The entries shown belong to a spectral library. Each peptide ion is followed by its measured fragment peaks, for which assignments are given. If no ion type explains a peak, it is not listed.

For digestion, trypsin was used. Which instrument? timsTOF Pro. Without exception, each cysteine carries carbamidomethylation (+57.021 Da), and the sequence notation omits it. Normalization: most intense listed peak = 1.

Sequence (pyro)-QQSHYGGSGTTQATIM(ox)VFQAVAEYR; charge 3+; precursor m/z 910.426
#1 464.186 ... 0.133 b4
#2 467.225 ... 0.214 y3
#3 535.221 ... 0.162 b11-H2O^2
#4 538.260 ... 0.660 y4
#5 599.248 ... 0.233 b12-H2O^2
#6 615.302 ... 0.128 y10^2
#7 615.803 ... 0.135 y10^2 isotope
#8 627.250 ... 0.106 b5
#9 637.329 ... 0.459 y5
#10 643.772 ... 0.196 b13^2
#11 694.299 ... 0.275 b14^2
#12 708.365 ... 0.502 y6
#13 815.357 ... 0.119 b16-H2O^2
#14 819.401 ... 0.112 y7-NH3
#15 824.354 ... 0.241 b16^2
#16 828.329 ... 0.172 b8
#17 836.423 ... 0.692 y7
#18 966.464 ... 0.122 y8-NH3
#19 968.381 ... 0.086 b10-H2O
#20 983.491 ... 0.991 y8
#21 986.394 ... 0.289 b10
#22 1082.560 ... 0.499 y9
#23 1087.442 ... 0.213 b11
#24 1215.500 ... 0.306 b12
#25 1229.593 ... 0.423 y10
#26 1268.524 ... 0.148 b13-H2O
#27 1342.681 ... 0.225 y11
#28 1369.578 ... 0.101 b14-H2O
#29 1443.738 ... 0.096 y12
#30 1482.660 ... 1.000 b15-H2O
#31 1500.667 ... 0.167 b15
#32 1647.702 ... 0.489 b16
#33 1746.779 ... 0.153 b17
#34 2092.941 ... 0.226 b20
Conf.: 99%